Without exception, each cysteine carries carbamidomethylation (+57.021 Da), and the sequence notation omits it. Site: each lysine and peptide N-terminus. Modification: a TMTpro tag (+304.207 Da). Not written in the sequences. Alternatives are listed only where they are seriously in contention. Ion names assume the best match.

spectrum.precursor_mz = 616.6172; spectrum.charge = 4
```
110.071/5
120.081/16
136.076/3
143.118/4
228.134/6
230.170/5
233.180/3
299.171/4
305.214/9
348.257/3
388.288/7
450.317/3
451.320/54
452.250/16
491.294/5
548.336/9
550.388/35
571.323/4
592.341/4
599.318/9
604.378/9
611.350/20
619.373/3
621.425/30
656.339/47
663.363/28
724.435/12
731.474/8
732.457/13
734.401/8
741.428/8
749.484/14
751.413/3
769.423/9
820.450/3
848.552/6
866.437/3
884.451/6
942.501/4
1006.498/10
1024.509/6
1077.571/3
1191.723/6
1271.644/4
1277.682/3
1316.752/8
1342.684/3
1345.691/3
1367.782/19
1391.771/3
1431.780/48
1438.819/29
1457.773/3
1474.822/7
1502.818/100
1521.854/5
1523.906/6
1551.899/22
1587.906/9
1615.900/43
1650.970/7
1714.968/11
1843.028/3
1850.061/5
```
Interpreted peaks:
mz,ion
120.081,Imm-F
228.134,internal VQ
299.171,internal VQA
305.214,whole tag
451.320,y1
452.250,b1
548.336,internal DK
550.388,y2
571.323,a2
592.341,b3-CH4SO
599.318,b2
619.373,internal KDA
621.425,y3
656.339,b3
663.363,internal DKD
731.474,y4-H2O
732.457,y4-NH3
734.401,internal DKDA
741.428,a4
749.484,y4
751.413,b4-H2O
769.423,b4
820.450,b5-CH4SO
848.552,y5
866.437,b5-H2O
884.451,b5
1316.752,b6
1367.782,b7-CH4SO
1431.780,b7
1438.819,b8-CH4SO
1474.822,a8
1502.818,b8
1551.899,b9-CH4SO
1587.906,a9
1615.900,b9
1650.970,b10-CH4SO
1714.968,b10
1843.028,b11
1850.061,b12-CH4SO
Likeliest peptide: M(ox)FGIDKDAIVQAVK
Probability: 0.99
Mods: oxidation on M1 | Error: +0.3 ppm | Matched intensity: 83% | Bonds covered: 13 of 13 | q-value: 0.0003 | Source protein: Transketolase (Tkt, P50137) | Location: 604-617 | Protein's organism: Rattus norvegicus | Stretches of unproven order: none

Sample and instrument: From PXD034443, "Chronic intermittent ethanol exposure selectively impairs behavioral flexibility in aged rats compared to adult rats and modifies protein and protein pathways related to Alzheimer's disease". In terms of species, the sample is from Rattus norvegicus. Sample conditions: material: hippocampus; time: aged (70 weeks old at start); tmt mix: ethanol gavage and water gavage rats; fraction: 18. Proteins were subjected to digestion with trypsin. The mass spectrometer used for acquisition was Q Exactive HF.